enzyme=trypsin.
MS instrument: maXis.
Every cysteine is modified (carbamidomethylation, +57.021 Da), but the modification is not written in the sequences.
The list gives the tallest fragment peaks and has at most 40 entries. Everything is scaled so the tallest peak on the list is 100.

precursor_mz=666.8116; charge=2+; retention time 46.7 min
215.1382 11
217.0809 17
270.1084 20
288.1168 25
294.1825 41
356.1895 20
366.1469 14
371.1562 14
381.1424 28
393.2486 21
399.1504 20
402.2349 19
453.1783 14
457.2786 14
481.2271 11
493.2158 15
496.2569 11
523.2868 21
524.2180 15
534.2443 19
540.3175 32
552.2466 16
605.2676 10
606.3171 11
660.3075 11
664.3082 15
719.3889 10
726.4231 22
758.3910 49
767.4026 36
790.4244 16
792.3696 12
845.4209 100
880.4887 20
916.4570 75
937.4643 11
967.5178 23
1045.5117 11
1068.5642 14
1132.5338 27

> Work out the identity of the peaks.
294.1825 -> y2; 393.2486 -> y3; 540.3175 -> y4; 758.3910 -> y6; 845.4209 -> y7; 916.4570 -> y8; 1045.5117 -> y9; 1132.5338 -> y10; 288.1168 -> b3; 523.2868 -> y4-NH3; 270.1084 -> b3-H2O; 399.1504 -> b4-H2O; 217.0809 -> internal SE; 366.1469 -> internal SMF; 453.1783 -> internal SSMF

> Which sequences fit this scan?
EASEASSMFVFK, 99%

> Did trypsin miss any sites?
It has none.

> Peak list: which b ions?
b3.

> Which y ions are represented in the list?
y2, y3, y4, y6, y7, y8, y9 and y10.

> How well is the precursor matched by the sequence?
The error is +1.4 ppm, given a calculated m/z of 666.8107.